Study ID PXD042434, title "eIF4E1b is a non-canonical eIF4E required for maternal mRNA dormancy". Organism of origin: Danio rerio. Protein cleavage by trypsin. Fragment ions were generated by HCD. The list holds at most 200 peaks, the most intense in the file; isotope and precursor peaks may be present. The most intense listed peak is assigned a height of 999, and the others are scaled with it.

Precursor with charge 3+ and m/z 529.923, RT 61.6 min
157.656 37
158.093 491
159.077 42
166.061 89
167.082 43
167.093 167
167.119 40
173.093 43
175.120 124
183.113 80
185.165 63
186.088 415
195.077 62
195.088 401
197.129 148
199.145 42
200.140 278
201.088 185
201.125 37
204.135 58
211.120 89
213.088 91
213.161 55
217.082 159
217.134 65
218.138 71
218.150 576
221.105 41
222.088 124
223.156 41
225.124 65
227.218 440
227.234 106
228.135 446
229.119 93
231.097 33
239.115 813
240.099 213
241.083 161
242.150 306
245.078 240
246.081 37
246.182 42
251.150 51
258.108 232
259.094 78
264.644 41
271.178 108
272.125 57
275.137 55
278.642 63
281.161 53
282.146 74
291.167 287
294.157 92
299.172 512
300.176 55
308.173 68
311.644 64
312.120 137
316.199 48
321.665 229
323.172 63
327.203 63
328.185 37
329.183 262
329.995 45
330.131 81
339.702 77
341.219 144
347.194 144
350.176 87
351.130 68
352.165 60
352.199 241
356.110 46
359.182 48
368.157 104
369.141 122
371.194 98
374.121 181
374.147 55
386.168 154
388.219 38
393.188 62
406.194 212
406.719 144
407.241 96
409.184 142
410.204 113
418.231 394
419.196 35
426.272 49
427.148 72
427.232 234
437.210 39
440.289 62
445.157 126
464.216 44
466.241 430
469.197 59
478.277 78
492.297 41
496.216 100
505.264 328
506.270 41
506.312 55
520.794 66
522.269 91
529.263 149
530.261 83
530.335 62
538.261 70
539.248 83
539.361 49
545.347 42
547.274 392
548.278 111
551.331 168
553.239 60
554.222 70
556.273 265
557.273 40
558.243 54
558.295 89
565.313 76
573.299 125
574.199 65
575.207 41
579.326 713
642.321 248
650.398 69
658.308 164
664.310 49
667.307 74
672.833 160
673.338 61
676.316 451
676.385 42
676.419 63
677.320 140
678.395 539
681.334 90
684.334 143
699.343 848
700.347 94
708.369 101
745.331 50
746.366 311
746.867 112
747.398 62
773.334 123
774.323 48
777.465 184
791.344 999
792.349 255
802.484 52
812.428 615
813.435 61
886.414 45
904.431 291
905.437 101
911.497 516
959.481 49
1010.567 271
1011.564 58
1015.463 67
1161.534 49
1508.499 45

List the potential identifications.
NALQEQLDEEAEAK - 99%

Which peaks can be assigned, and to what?
a2: 158.09
b2: 186.09
y2-H2O: 200.14
y2-NH3: 201.13
y2: 218.15
a3: 271.18
internal-AEA: 272.13
b3-H2O: 281.16
b3-NH3: 282.15
b3: 299.17
b3+i: 300.18
internal-EEA-H2O: 312.12
y3-H2O: 329.18
internal-EEA: 330.13
y3: 347.19
internal-DEE-H2O: 356.11
internal-QEQ-H2O: 368.16
internal-LQE: 371.19
internal-DEE: 374.12
internal-QEQ: 386.17
b4-NH3: 410.20
y4: 418.23
b4: 427.23
internal-DEEA: 445.16
b5-H2O: 538.26
b5-NH3: 539.25
y5: 547.27
y5+i: 548.28
b5: 556.27
b5+i: 557.27
y6-H2O: 658.31
b6-NH3: 667.31
y6: 676.32
y6+i: 677.32
b6: 684.33
y7-H2O: 773.33
y7-NH3: 774.32
y7: 791.34
y7+i: 792.35
y8-H2O: 886.41
y8: 904.43
y8+i: 905.44
y9-NH3: 1015.46
y10: 1161.53